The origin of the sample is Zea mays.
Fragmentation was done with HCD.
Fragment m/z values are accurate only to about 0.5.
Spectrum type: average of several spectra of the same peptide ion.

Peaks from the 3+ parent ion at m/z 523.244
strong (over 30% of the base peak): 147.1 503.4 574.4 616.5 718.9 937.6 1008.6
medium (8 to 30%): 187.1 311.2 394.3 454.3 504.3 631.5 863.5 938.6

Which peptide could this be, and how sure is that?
{"MFGSHATMMANTLR": "firm"}

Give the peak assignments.
503.4 y4; 574.4 y5; 937.6 y8; 1008.6 y9; 718.9 y13++; 631.5 b6; 863.5 b8; 504.3 y4 iso1; 938.6 y8 iso1

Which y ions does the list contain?
y4, y5, y8, y9 and y13.